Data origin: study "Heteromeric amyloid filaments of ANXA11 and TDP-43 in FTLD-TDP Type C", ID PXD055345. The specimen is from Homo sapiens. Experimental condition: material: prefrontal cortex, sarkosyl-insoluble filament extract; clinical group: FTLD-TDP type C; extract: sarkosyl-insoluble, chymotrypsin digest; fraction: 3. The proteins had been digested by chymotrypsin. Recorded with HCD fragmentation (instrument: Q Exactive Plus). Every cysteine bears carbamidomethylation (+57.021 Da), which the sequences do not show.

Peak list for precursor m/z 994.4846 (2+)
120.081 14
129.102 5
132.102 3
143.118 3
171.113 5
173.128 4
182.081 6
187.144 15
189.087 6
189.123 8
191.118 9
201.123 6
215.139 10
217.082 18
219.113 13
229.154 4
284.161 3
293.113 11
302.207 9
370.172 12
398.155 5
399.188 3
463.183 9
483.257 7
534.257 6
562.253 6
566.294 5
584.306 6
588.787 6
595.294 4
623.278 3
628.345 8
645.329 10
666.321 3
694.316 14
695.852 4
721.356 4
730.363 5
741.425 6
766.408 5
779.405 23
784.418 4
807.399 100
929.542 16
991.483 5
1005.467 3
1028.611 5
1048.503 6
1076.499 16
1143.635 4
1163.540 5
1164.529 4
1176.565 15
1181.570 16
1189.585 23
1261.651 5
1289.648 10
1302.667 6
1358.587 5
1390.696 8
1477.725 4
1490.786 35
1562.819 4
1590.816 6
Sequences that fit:
1) RYESSALPSGQLTSLSEY, 99%
Modifications: none
Elemental formula: C86H134N22O32
Monoisotopic mass: 1986.9535 Da
Error: +0.6 ppm
Matched intensity: 48%
Bond coverage: 11 of 17
Protein's organism: Homo sapiens
Residues whose order the peaks leave open: R1-S5, P8-S9, S16-E17
What each peak is:
182.08,y1+
293.11,y2-H2O+
370.17,internal PSGQ
398.16,y3+
483.26,internal PSGQL
584.31,internal PSGQLT
588.79,b11++
623.28,b5+
645.33,b12++
666.32,a6+
694.32,b6+
695.85,b13++
730.36,b14-H2O++
779.41,a7+
807.40,b7+
991.48,b9+
1048.50,b10+
1176.57,b11+
1181.57,y11+
1261.65,a12+
1289.65,b12+
1390.70,b13+
1477.73,b14+
1562.82,a15+
1590.82,b15+